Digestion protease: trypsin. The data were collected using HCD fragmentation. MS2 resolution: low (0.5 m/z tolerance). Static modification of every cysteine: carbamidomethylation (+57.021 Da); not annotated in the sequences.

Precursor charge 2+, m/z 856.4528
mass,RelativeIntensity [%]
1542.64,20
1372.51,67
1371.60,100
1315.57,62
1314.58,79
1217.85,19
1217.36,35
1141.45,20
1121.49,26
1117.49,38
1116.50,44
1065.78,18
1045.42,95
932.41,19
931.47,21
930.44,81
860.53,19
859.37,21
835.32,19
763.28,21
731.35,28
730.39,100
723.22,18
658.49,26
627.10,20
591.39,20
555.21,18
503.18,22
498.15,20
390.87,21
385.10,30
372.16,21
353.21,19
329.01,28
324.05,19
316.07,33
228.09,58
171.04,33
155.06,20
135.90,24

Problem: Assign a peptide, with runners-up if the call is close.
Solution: {"VAGLGPTADAEGGLAGTVR": "almost certain"}

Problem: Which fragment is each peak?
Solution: 503.18 is y5; 730.39 is y8; 859.37 is y9; 930.44 is y10; 1045.42 is y11; 1116.50 is y12; 1217.36 is y13; 1314.58 is y14; 1371.60 is y15; 171.04 is b2; 228.09 is b3; 835.32 is b10-H2O; 731.35 is y8 13C; 931.47 is y10 13C; 1117.49 is y12 13C; 1315.57 is y14 13C; 1372.51 is y15 13C

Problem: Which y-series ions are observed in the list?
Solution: y5, y8, y9, y10, y11, y12, y13, y14 and y15.

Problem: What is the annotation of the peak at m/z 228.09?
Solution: The peak at m/z 228.09 is assigned to b3, which represents the first 3 residues (VAG), charge 1+.